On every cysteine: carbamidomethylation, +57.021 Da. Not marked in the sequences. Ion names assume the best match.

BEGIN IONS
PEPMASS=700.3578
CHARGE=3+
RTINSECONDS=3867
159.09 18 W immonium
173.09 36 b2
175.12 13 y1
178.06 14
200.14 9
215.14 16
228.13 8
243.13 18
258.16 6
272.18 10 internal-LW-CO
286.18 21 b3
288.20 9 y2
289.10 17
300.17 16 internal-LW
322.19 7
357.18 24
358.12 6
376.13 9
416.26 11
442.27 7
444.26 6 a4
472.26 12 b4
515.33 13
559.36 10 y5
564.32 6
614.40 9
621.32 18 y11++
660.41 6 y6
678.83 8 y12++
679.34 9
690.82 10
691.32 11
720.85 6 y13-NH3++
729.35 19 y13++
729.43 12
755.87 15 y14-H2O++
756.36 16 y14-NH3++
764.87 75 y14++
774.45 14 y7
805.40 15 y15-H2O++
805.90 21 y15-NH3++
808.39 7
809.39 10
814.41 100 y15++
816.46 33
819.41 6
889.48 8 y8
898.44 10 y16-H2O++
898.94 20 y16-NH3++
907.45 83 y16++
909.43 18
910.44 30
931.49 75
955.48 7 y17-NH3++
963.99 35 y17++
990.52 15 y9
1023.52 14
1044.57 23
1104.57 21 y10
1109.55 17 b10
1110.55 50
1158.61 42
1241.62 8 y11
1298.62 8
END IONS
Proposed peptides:
  TALWVATDHNTDNTSAILR, 99%
Mods: none | Monoisotopic mass: 2098.0443 Da | Precursor error: +3.4 ppm | Precursor neutral mass: 2098.052 Da | Order taken from the database: T1-A2, S15-I17
Apparently also in the isolation window: CQSLTEDLEFR/2 at m/z 699.32, with 289.10 (b2); 322.19 (y2); 376.13 (b3); 564.32 (y4); 679.34 (y5); 808.39 (y6); 909.43 (y7)

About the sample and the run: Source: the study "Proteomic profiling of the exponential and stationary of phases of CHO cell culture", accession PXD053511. Sample origin: Cricetulus griseus. Sample conditions: strain: CHO-K1GS (non-antibody producing); material: cell pellet; medium: CD FortiCHO with 4 mM L-glutamine; treatment: cycloheximide before harvest; dose: 100 µg/ml for 5 min; time: 96 h (exponential phase). The peptides result from digestion with trypsin. MS instrument: Orbitrap Eclipse | fragmentation: HCD.